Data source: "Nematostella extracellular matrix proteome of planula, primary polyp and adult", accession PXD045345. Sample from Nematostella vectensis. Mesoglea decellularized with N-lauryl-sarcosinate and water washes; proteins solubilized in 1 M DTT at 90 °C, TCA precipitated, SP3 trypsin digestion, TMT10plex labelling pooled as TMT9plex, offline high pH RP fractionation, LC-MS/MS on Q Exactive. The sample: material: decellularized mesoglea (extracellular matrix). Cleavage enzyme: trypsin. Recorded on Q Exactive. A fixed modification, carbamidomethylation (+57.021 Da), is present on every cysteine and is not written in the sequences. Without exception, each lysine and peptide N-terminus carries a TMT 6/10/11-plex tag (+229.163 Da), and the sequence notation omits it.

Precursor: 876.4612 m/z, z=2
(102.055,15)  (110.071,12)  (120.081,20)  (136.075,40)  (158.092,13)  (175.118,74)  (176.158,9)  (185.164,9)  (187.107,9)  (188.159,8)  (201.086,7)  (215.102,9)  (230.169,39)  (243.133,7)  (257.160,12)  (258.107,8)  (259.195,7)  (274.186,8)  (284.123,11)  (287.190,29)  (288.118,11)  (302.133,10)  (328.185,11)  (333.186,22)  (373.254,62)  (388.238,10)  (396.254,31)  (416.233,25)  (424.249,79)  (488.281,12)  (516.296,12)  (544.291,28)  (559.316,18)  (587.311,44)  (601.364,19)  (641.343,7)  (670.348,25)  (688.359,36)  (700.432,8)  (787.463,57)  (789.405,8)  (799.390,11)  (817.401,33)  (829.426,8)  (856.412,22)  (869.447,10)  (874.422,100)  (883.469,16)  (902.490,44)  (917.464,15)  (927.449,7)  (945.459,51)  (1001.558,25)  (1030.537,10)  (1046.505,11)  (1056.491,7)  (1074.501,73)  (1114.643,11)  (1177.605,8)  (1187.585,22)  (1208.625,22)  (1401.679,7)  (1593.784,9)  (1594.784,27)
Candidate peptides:
1. GEQPLEFFLEGTR, 99%
Modified residues: only the fixed ones; Calculated mass: 1750.9093 Da; Explained intensity: 26%; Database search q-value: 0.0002; Protein match: Phospholipid/glycerol acyltransferase domain-containing protein (NEMVEDRAFT_v1g174806, A7SVK0); Location: 193-205; Species: Nematostella vectensis; Order not fixed by the main ion series: L5-E6, L9-E10, G11-T12
Peaks accounted for: y1 = 175.118, y3 = 333.186, y7 = 869.447, y10 = 1208.625, b1 = 287.190, b2 = 416.233, b3 = 544.291, b4 = 641.343, b6 = 883.469, b7 = 1030.537, b8 = 1177.605, y1-NH3 = 158.092, a1 = 259.195, a2 = 388.238, a3 = 516.296, internal EGT = 288.118, E immonium = 102.055, F immonium = 120.081, intact tag = 230.169